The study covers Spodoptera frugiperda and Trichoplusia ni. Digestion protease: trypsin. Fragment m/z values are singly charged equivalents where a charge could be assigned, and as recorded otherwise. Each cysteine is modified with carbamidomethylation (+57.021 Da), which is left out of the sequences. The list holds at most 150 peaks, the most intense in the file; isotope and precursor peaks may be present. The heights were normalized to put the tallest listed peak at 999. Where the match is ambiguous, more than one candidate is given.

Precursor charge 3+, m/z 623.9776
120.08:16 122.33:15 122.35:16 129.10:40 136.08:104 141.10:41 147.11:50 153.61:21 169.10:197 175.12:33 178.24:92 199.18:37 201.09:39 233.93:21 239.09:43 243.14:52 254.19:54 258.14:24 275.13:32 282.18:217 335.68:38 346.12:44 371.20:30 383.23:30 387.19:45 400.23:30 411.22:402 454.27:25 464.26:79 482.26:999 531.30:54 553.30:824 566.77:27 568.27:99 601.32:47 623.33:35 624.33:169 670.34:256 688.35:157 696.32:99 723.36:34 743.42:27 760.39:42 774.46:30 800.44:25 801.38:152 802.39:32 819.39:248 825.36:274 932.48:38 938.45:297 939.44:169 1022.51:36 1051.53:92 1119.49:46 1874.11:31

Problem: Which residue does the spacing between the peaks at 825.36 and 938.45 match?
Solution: The spacing of 113.09 matches leucine or isoleucine (L/I), whose residue mass is 113.08.

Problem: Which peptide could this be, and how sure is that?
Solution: HHLAAASMILEQYEEK (0.99)

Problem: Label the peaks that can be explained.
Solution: y1-H2O+ at 129.10; imm. Y at 136.08; y1+ at 147.11; y2-H2O+ at 258.14; b2+ at 275.13; b7-H2O++ at 335.68; y3-H2O+ at 387.19; y4+ at 568.27; b6+ at 601.32; b7-H2O+ at 670.34; b7+ at 688.35; y5+ at 696.32; b8-H2O+ at 801.38; b8+ at 819.39; y6+ at 825.36; b9+ at 932.48; y7+ at 938.45; y8+ at 1051.53

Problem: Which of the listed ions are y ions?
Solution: y1, y4, y5, y6, y7 and y8.

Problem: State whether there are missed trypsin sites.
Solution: Missed sites: 0.

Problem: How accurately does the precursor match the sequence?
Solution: Theoretical m/z = 623.9770, thus error = +1.0 ppm.